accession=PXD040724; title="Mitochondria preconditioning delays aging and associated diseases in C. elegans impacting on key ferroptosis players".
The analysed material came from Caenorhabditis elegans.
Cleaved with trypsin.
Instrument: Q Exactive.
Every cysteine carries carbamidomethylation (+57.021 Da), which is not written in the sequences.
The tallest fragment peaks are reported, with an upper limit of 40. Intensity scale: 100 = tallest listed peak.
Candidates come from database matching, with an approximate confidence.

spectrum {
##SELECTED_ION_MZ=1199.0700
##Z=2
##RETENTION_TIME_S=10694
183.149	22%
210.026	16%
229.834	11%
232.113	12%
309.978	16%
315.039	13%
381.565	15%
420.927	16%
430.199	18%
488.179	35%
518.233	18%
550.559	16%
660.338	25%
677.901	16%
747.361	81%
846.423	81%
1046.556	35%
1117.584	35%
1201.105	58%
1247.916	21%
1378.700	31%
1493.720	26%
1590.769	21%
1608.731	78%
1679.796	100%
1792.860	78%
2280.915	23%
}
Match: SASEMVLADDNFASIVSAVEEGR (confidence 90%)
Calculated monoisotopic mass: 2396.1166 Da
Explained intensity: 68%
Species: Caenorhabditis elegans
Neutral mass: 2396.125 Da
Residues whose order the peaks leave open: S1-V6, N11-F12, S14-I15, A18-R23
Fragment annotation:
m/z 488.179: b5-H2O+
m/z 660.338: y6+
m/z 747.361: y7+
m/z 846.423: y8+
m/z 1046.556: y10+
m/z 1117.584: y11+
m/z 1378.700: y13+
m/z 1493.720: y14+
m/z 1590.769: y15-H2O+
m/z 1608.731: y15+
m/z 1679.796: y16+
m/z 1792.860: y17+